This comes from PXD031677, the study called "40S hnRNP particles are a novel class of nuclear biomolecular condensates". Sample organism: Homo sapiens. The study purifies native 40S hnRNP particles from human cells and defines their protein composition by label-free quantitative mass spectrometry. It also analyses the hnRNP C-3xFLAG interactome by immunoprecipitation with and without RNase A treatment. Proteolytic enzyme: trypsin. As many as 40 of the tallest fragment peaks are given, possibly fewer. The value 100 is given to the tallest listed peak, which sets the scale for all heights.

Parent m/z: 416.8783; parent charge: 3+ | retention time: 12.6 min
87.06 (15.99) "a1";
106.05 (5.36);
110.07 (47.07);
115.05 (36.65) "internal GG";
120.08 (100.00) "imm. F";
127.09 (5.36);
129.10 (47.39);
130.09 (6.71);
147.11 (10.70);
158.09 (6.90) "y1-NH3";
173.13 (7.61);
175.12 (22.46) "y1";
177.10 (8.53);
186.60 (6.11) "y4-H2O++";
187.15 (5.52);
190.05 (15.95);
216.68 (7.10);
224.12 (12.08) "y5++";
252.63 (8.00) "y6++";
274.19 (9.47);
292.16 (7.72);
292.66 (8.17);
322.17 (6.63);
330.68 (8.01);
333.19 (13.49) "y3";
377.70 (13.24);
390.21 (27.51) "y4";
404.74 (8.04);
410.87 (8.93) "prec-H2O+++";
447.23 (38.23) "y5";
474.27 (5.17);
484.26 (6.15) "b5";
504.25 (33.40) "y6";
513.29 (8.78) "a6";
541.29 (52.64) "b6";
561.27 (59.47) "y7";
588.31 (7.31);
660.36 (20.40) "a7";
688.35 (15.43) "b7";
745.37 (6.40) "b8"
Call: NR(me2)GAGGFGGGGGTR (80%)